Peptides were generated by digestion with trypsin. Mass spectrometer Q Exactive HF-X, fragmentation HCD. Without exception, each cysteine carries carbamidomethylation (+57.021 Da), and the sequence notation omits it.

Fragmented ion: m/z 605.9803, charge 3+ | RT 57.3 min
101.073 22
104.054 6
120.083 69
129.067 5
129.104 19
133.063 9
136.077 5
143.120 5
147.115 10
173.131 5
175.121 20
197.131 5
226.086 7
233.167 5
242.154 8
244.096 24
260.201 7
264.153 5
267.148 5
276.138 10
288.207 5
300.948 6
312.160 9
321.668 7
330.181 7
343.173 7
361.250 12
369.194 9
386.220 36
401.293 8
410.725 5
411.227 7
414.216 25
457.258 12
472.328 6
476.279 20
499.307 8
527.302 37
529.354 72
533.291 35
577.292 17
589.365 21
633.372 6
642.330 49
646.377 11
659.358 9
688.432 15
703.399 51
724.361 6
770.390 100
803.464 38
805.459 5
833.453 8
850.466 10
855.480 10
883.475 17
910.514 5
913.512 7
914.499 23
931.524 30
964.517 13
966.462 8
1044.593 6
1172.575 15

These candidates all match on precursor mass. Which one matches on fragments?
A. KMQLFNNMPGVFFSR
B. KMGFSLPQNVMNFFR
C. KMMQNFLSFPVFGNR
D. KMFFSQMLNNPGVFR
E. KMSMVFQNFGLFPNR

The answer is KMSMVFQNFGLFPNR, option E. Ion types: b and y; matched: 1 for A, 2 for B, 1 for C, 1 for D and 12 for E.

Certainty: 99%
Matched peaks:
101.07 immonium Q
104.05 immonium M
120.08 immonium F
175.12 y(1)
267.15 y(4)^2
369.19 y(3)-17
386.22 y(3)
533.29 y(4)
577.29 b(5)
642.33 b(11)^2
646.38 y(5)
703.40 y(6)
724.36 b(6)
770.39 y(13)-17^2
850.47 y(7)
964.52 y(8)
966.46 b(8)